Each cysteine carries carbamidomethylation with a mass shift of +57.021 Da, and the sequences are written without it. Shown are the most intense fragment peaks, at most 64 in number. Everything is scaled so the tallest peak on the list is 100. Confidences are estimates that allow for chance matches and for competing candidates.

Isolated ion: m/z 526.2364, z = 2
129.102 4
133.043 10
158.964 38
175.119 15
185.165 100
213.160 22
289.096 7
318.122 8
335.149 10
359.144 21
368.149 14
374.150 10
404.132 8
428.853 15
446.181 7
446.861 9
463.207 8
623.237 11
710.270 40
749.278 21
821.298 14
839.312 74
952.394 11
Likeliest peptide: VIESCQCR
How sure: 0.99
Next best: none
Precursor mass error: -0.4 ppm
Matched intensity: 71%
Bonds covered: 7 of 7
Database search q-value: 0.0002
Species: Rattus norvegicus
What each peak is:
133.043 imm. C(cam)
175.119 y1
185.165 a2
213.160 b2
289.096 internal CQ
318.122 y2-NH3
335.149 y2
446.181 y3-NH3
463.207 y3
623.237 y4
710.270 y5
821.298 y6-H2O
839.312 y6
952.394 y7

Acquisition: Organism of origin: Rattus norvegicus. The study defines the protein composition of scent marks deposited by female rats and compares it with voided urine and clitoral gland extracts to identify the tissue origin of scent proteins. Samples come from Brown Norway and Wistar Han laboratory females and from wild-caught females, and were analysed by label-free quantitative proteomics. Digestion was done with trypsin.